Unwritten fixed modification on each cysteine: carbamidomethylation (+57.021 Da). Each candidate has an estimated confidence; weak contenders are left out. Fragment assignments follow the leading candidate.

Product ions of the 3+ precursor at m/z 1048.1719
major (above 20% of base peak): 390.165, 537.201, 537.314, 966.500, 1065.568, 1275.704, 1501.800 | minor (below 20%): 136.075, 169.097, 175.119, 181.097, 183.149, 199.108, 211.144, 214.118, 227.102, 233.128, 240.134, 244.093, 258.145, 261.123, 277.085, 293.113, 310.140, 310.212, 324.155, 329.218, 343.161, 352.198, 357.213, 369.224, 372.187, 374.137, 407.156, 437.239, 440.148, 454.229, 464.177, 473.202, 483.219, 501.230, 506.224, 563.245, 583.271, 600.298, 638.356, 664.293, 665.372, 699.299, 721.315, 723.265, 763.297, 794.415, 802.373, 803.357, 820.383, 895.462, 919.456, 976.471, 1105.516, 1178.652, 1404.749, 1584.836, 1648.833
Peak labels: y1 +R 175.12, y3 +PP 369.22, y5 +PA 537.31, y6 +Q 665.37, y7 +E 794.42, y8 +T 895.46, y9 +A 966.50, y10 +V 1065.57, y11 +I 1178.65, y12 +P 1275.70, y12++ 638.36, y13 +E 1404.75, y14 +P 1501.80, y15 +M[+15.9949] 1648.83, b3 +VSA 258.15, b4 +V 357.21, b6 +NE 600.30, b8 +YG 820.38, b9 +V 919.46, b10 +G 976.47, b11 +E 1105.52, y3-NH3 352.20, y15-CH4SO 1584.84, b2-H2O 169.10, b3-H2O 240.13, b5-NH3 454.23, b6-NH3 583.27, b8-H2O 802.37, b8-NH3 803.36, a4 329.22, int(PI-CO) 183.15, int(EP-CO) 199.11, int(PI) 211.14, int(VN) 214.12, int(EP) 227.10, int(PY-CO) 233.13, int(NE) 244.09, int(PY) 261.12, int(EM[+15.9949]) 277.09, int(EY) 293.11, int(PIV) 310.21, int(PEP) 324.16, int(VNE) 343.16, int(SAVN) 372.19, int(EM[+15.9949]P) 374.14, int(EPY) 390.17, int(NEY) 407.16, int(PEPI) 437.24, int(YEM[+15.9949]) 440.15, int(NEYG) 464.18, int(VNEY) 506.22, int(PYEM[+15.9949]) 537.20, int(PYEM[+15.9949]PE) 763.30, imm Y 136.08
Call: VSAVNEYGVGEPYEM[+15.9949]PEPIVATEQPAPPR
Confidence: 99%
PTMs: oxidation on M15 | Elemental formula: C139H212N34O47S | Calculated monoisotopic mass: 3141.4965 Da | Intensity explained: 95% | Protein's organism: Homo sapiens | Order not fixed by the main ion series: V1-A3, N5-E6, Y7-G8, P12-E14, P25-A26

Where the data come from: Sample source (organism): Homo sapiens. Conditions of this sample: clinical group: histologically normal; time: fetal; material: heart; extract: SDS-PAGE gel protein fractionation; method: gel fractionation, LTQ Orbitrap Velos; fraction: 05. The digesting enzyme was trypsin. Method used for fragmentation: HCD.